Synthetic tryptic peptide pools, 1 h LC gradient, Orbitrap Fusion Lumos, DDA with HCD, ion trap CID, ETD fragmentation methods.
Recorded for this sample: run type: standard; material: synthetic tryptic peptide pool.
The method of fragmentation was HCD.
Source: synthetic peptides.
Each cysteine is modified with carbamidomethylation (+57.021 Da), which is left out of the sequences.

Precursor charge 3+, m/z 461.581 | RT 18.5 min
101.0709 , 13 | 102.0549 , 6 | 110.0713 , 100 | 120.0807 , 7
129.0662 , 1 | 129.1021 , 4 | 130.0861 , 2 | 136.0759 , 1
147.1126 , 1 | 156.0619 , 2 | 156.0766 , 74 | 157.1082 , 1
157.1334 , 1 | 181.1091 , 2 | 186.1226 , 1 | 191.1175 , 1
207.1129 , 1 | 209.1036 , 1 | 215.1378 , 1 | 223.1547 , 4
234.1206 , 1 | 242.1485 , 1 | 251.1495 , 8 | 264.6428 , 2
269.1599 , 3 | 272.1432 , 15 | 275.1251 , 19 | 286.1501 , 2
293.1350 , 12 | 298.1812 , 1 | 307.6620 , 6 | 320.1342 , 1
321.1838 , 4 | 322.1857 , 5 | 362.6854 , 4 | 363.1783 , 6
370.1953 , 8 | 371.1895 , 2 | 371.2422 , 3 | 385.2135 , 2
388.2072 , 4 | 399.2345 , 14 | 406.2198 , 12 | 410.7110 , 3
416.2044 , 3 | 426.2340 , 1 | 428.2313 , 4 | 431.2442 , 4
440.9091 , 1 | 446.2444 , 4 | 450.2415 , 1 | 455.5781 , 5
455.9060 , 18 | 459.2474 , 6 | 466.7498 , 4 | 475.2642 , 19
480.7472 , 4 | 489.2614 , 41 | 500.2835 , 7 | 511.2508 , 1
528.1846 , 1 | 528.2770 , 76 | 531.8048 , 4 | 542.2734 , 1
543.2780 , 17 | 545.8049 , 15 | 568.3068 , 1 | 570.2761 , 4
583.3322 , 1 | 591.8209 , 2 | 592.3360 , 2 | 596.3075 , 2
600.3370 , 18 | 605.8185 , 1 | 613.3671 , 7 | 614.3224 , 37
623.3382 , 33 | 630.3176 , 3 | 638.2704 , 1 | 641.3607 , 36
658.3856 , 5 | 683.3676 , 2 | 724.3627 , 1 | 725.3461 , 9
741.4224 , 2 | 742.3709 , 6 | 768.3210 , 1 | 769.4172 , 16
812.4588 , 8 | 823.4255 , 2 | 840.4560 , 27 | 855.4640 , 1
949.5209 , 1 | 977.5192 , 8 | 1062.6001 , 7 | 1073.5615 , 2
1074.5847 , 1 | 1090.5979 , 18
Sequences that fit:
#1 REIEIQAHLHH: almost certain, 99%
Molecular formula: C60H95N21O17
Calculated mass: 1381.7215 Da
Share of listed intensity explained: 77%
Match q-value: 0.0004
Measured neutral mass: 1381.721 Da
Peptide ends: one end was not made by the enzyme
Stretches of unproven order: R1-E2
Fragment annotation:
ion	m/z
imm. H	110.0713
b4+	528.2770
y1+	156.0766
b8++	489.2614
b5+	641.3607
b7+	840.4560
y2-H2O+	275.1251
b9+	1090.5979
parent-NH3+++	455.9060
y4+	543.2780
b6+	769.4172
b9++	545.8049
y4++	272.1432
b3+	399.2345
imm. Q	101.0709
y3+	406.2198
y2+	293.1350
y6-NH3+	725.3461
b8+	977.5192
a7+	812.4588
int. HL	251.1495
a5+	613.3671
a4+	500.2835
a9+	1062.6001
int. AHLH	459.2474
y6+	742.3709
imm. E	102.0549
y6-NH3++	363.1783
y5++	307.6620
int. AHL	322.1857
parent-H2O+++	455.5781
y7++	428.2313
b8-NH3++	480.7472
b5++	321.1838
y3-H2O+	388.2072
int. HL-CO	223.1547
a3+	371.2422
b2+	286.1501
a6+	741.4224
b7-NH3+	823.4255
b4++	264.6428
b6++	385.2135
int. EIQ	371.1895
int. AH-CO	181.1091
a8+	949.5209
b10-NH3++	605.8185
b3-H2O++	191.1175
int. AH	209.1036
int. IQ	242.1485
b4-NH3+	511.2508
int. IQAH	450.2415
y7+	855.4640